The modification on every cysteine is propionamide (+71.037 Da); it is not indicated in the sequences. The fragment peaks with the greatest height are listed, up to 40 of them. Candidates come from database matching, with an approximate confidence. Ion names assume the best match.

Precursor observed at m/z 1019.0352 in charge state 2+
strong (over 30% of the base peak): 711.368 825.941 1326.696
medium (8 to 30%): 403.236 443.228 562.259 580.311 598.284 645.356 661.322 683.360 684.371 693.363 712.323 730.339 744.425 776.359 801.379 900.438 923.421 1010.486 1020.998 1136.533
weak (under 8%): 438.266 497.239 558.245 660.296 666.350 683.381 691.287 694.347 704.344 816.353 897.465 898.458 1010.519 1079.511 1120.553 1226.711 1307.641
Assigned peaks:
403.236,y(3) +DLR
645.356,y(5) +EI
744.425,y(6) +V
1326.696,y(12)
825.941,y(15)^2+ +PNI
598.284,b(6)
711.368,b(7) +I
693.363,b(7)-18
694.347,b(7)-17
1010.519,precursor-17^2+
Putative peptide: ITGDPNIPAGQQTVEIDLR, 0.90
Modified residues: none
Chemical formula: C87H145N25O31
Theoretical neutral mass: 2036.0538 Da
Share of listed intensity explained: 45%
Bond coverage: 6 of 18
Protein's organism: Homo sapiens
Observed mass: 2036.056 Da

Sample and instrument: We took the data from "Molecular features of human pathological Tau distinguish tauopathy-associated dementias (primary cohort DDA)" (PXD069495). Sample species: Homo sapiens. The peptides come from proteins digested with trypsin. Measurements were performed with timsTOF Pro as the instrument.